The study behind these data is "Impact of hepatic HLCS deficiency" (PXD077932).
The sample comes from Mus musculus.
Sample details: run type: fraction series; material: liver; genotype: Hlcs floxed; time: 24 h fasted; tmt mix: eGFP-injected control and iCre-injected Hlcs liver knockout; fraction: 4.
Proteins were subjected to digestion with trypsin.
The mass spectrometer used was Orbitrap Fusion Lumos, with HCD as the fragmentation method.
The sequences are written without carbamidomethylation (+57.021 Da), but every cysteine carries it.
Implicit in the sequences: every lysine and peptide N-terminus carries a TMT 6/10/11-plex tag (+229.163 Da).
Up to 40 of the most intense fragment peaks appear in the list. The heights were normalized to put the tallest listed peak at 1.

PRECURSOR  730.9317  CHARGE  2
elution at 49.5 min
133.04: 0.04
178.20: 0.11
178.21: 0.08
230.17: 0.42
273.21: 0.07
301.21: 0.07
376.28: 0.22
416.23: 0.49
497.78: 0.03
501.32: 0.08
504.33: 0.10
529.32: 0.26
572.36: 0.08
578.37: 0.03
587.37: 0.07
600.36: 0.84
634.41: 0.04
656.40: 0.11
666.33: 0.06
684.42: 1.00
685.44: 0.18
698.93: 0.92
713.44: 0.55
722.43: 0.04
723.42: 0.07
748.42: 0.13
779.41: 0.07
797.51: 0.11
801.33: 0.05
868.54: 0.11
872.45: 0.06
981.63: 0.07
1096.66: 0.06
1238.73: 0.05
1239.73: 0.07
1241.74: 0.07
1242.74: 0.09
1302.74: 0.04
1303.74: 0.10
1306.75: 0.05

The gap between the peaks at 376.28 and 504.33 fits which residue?
The observed gap, 128.05, agrees with the residue mass of glutamine (Q), 128.06.

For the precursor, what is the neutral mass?
The neutral mass is 1459.849 Da, from (m/z − 1.00728) × 2.

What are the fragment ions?
376.28 y(1) +K; 504.33 y(2) +Q; 748.42 y(4) +PM[+15.9949]; 301.21 b(1) +A; 416.23 b(2) +D; 529.32 b(3) +I; 600.36 b(4) +A; 713.44 b(5) +I; 587.37 y(3)-CH4SO; 684.42 y(4)-CH4SO; 797.51 y(5)-CH4SO; 868.54 y(6)-CH4SO; 981.63 y(7)-CH4SO; 1096.66 y(8)-CH4SO; 273.21 a(1); 501.32 a(3); 572.36 a(4); 685.44 a(5); 698.93 parent-CH4SO++; 230.17 tag ion

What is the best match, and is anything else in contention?
  ADIAIPM[+15.9949]QK (prob. 99%)

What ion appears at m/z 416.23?
The annotation at m/z 416.23 is b(2), which stands for the first 2 residues (AD), charge 1+.

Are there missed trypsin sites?
Missed sites: 0.